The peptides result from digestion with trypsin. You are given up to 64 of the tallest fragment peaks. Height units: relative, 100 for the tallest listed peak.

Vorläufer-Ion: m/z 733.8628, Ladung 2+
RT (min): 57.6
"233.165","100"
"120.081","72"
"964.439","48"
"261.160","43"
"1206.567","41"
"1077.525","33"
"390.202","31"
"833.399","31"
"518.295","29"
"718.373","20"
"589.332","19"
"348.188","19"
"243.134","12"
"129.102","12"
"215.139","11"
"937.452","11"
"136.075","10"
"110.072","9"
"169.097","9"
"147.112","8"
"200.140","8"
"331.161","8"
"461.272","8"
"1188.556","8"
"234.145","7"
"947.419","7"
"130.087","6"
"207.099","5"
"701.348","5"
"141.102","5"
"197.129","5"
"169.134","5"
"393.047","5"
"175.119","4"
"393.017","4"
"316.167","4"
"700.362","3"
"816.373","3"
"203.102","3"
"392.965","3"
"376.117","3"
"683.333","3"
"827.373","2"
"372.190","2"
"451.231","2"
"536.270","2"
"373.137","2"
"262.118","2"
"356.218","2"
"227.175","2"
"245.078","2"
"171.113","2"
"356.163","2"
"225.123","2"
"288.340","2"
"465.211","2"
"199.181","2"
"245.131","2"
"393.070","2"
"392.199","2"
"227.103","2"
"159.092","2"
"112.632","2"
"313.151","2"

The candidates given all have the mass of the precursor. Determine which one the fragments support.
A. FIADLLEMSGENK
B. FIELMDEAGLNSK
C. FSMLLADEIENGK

B
Totals of matched b and y ions: 5 for A, 13 for B and 1 for C.

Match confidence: 99%
Labelled peaks: 147.112 y1, 234.145 y2, 348.188 y3, 461.272 y4, 518.295 y5, 589.332 y6, 718.373 y7, 833.399 y8, 964.439 y9, 1077.525 y10, 1206.567 y11, 261.160 b2, 390.202 b3, 129.102 y1-18, 130.087 y1-17, 331.161 y3-17, 700.362 y7-18, 701.348 y7-17, 816.373 y8-17, 947.419 y9-17, 1188.556 y11-18, 372.190 b3-18, 233.165 a2, 171.113 int(GL), 215.139 int(IE-28), 225.123 int(IE-18), 243.134 int(IE), 245.078 int(DE), 245.131 int(LM), 356.218 int(IEL), 373.137 int(DEAG), 376.117 int(MDE), 120.081 F immonium